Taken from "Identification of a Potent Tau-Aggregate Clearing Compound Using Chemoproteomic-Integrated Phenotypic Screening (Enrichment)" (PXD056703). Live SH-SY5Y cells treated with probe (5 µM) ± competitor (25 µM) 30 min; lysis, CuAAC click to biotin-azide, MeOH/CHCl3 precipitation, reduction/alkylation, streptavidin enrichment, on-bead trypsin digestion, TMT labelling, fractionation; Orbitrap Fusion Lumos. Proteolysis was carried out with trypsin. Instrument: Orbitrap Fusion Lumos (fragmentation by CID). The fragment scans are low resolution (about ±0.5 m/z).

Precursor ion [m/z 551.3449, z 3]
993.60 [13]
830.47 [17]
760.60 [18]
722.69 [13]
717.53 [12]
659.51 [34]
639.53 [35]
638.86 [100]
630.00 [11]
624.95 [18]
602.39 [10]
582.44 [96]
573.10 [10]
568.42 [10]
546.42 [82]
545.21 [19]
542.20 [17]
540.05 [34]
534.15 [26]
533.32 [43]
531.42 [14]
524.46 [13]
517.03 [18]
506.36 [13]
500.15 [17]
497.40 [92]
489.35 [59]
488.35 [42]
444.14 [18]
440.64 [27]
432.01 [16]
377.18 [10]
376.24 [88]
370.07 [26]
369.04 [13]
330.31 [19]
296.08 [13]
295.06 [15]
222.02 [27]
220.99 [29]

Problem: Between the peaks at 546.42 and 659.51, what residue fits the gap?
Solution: The difference is 113.09, which corresponds to leucine or isoleucine (L/I), residue mass 113.08.

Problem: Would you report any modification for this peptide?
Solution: Yes, a TMT 6/10/11-plex tag on K2 and a TMT 6/10/11-plex tag on K10.

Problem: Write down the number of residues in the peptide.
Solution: 10 residues.

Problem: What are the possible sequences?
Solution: MK(+229.16)LDYILGLK(+229.16) (99%)

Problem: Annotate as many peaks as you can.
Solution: 376.24 y1, 546.42 y3, 659.51 y4, 330.31 y4^2+, 602.39 b3, 717.53 b4, 440.64 b5^2+, 993.60 b6, 497.40 b6^2+, 638.86 b9^2+, 517.03 y7-H2O^2+, 432.01 b5-H2O^2+, 488.35 b6-H2O^2+, 630.00 b9-H2O^2+, 489.35 y2 or b2, 582.44 y8^2+ or b8^2+, 377.18 y1 iso1

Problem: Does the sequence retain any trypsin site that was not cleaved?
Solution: 1, located after K2.

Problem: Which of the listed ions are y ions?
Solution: y1, y3 and y4.

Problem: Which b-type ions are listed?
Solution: b3, b4, b5, b6 and b9.

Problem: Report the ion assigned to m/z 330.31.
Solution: Identity of m/z 330.31: y4^2+ - the last 4 residues (LGLK), charge 2+.